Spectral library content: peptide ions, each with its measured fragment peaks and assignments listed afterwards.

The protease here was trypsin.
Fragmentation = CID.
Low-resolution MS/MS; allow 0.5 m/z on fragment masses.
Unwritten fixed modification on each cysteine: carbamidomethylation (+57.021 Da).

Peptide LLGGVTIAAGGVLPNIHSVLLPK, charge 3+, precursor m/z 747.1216
(440.23 | 6) b5,
(559.26 | 10) y10 2+,
(616.45 | 6),
(617.50 | 6),
(665.99 | 12),
(670.80 | 18),
(681.14 | 7),
(692.91 | 6),
(693.99 | 12) y13 2+,
(705.62 | 11),
(706.49 | 8),
(712.04 | 33),
(712.95 | 12),
(714.98 | 7) b16-H2O 2+,
(720.22 | 22),
(721.32 | 6),
(722.45 | 24) y14 2+,
(725.53 | 11) b8,
(727.93 | 7),
(729.11 | 23),
(729.91 | 27),
(731.13 | 7),
(734.03 | 10),
(735.43 | 12),
(737.56 | 16),
(738.38 | 14),
(758.17 | 6) y15 2+,
(793.52 | 28) y7,
(835.31 | 6),
(850.12 | 18) y17 2+,
(856.34 | 7),
(900.67 | 50) y18 2+,
(934.45 | 9),
(950.31 | 8) y19 2+,
(978.73 | 6) y20 2+,
(986.45 | 7),
(998.19 | 6),
(1007.28 | 100) y21 2+,
(1008.16 | 19),
(1063.88 | 6) y22 2+
How sure: 99%